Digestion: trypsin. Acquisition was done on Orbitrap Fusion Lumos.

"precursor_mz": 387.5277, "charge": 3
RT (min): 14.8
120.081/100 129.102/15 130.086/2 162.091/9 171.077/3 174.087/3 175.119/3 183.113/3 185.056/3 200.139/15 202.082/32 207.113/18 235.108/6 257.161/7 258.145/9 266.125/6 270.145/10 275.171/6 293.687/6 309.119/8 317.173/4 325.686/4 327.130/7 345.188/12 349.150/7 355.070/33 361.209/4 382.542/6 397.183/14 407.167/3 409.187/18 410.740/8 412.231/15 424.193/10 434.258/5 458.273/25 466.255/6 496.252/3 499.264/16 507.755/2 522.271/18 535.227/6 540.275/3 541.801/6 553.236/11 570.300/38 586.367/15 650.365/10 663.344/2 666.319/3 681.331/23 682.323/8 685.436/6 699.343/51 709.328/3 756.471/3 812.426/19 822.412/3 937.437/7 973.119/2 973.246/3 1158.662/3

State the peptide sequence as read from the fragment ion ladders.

Precursor m/z 387.5277, charge 3+, neutral mass 1159.561 Da.

y ladder from the C-terminus, baseline water + proton = 19.018:
y2 275.171: +256.153 = a gap, perhaps K + Q
y3 412.231: +137.060 = H
y4 499.264: +87.033 = S
y5 570.300: +71.036 = A
y6 699.343: +129.043 = E
y7 812.426: +113.083 = L/I
The gap from the last y ion to the whole peptide (MH+) is 348.14, which corresponds to an open gap

b ladder, starting at 1.007 for a proton, read from the N-terminus:
b2 235.108: +234.101 = a gap, perhaps A + Y, or F + S, or H + P
b3 349.150: +114.042 = N

Sequence with mass gaps: [234.101]NLEASH[256.153]. L is written for L/I.

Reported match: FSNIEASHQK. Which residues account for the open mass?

The gap of 234.101 is FS, calculated 234.100.
The gap of 256.153 is QK, calculated 256.154.
Calculated mass 1159.562 Da; observed 1159.561 Da.

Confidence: 0.99
Ions assigned:
immonium F 120.08
y(6) 699.34
y(5) 570.30
int. SN 202.08
y(6)-H2O 681.33
y(7) 812.43
a(2) 207.11
y(4) 499.26
y(1)-H2O 129.10
y(3) 412.23
int. ASHQ 424.19
y(2)-NH3 258.15
b(3) 349.15
y(2)-H2O 257.16
y(2) 275.17
b(2) 235.11
int. HQ 266.13
int. SN-CO 174.09
y(1)-NH3 130.09